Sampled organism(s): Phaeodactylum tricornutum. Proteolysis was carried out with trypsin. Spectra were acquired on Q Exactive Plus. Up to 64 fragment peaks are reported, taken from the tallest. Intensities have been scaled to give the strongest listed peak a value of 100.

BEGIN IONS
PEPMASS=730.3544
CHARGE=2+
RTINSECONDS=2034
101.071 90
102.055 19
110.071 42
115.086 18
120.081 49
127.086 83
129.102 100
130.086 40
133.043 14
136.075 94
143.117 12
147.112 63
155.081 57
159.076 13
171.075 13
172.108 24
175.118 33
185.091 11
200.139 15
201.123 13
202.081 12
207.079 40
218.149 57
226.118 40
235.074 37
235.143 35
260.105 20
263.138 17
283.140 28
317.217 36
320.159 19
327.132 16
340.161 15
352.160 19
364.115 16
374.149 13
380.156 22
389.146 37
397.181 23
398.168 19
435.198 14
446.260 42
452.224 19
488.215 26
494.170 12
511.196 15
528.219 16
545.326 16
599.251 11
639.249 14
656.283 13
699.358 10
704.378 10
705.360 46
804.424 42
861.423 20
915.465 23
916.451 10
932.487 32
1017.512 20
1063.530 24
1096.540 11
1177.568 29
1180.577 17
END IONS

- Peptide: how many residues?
  It has 13 residues.

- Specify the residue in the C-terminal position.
  Lysine, K.

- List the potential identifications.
  GPQNMQVC[+57.0215]VEVAK, 0.99

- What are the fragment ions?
  147.112: y1+
218.149: y2+
317.217: y3+
446.260: y4+
545.326: y5+
705.360: y6+
804.424: y7+
932.487: y8+
1063.530: y9+
1177.568: y10+
155.081: b2+
283.140: b3+
397.181: b4+
528.219: b5+
656.283: b6+
129.102: y1-H2O+
130.086: y1-NH3+
200.139: y2-H2O+
201.123: y2-NH3+
915.465: y8-NH3+
380.156: b4-NH3+
511.196: b5-NH3+
639.249: b6-NH3+
127.086: a2+
226.118: internal PQ
260.105: internal MQ
340.161: internal PQN
374.149: internal QNM
389.146: internal C[+57.0215]VE
488.215: internal VC[+57.0215]VE
101.071: Q immonium
102.055: E immonium
133.043: C(cam) immonium

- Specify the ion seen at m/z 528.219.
  That peak, m/z 528.219, is b5+: the first 5 residues (GPQNM), charge 1+.

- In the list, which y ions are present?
  y1, y2, y3, y4, y5, y6, y7, y8, y9 and y10.